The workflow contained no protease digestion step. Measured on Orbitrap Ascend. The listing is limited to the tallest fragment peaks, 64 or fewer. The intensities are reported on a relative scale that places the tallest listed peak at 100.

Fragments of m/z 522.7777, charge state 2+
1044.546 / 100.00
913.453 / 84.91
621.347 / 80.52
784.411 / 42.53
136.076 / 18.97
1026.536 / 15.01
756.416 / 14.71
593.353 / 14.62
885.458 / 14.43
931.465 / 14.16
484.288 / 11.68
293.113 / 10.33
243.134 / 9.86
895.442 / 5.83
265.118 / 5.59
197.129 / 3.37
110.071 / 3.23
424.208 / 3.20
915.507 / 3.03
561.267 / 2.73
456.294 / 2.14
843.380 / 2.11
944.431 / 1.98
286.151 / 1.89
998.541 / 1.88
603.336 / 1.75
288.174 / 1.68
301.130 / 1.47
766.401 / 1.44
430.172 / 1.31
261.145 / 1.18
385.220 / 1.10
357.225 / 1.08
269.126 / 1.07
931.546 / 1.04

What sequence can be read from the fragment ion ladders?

The precursor's neutral mass is 1043.541 Da, given m/z 522.7777 and charge 2+.

y ions, from the C-terminus, starting at water plus a proton (19.018):
y2 261.145: +242.127 = a gap that may be E + L/I, or K + N (this step gives no order)
y3 424.208: +163.063 = Y
y4 561.267: +137.059 = H
y 915.507: +354.240 = a stretch that the mass alone does not identify
From the last y ion to the intact peptide (MH+): 129.04 = E

Here is the b series, read from the N-terminus and starting from a proton (1.007):
b2 286.151: +285.144 = a gap that may be E + R, or V + W (this step gives no order)
b3 385.220: +99.069 = V
b4 484.288: +99.068 = V
b5 621.347: +137.059 = H
b6 784.411: +163.064 = Y
b7 913.453: +129.042 = E
The whole peptide (MH+ - H2O) lies 113.08 above the last b ion, matching L/I

Across the two ladders, b 286.151 to the complement of y 915.507: 156.10 = R

The spectrum is assigned to ERVVHYEI, calculated mass 1043.540 Da. The mass differences alone cannot distinguish L from I.

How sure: confident
Peak identities: 110.071 [immonium H], 136.076 [immonium Y], 243.134 [y2-H2O], 261.145 [y2], 265.118 [int YE-CO], 269.126 [b2-NH3], 286.151 [b2], 293.113 [int YE], 301.130 [int HY], 357.225 [a3], 385.220 [b3], 424.208 [y3], 430.172 [int HYE], 456.294 [a4], 484.288 [b4], 561.267 [y4], 593.353 [a5], 603.336 [b5-H2O], 621.347 [b5], 756.416 [a6], 766.401 [b6-H2O], 784.411 [b6], 885.458 [a7], 895.442 [b7-H2O], 913.453 [b7], 915.507 [y7], 1044.546 [p]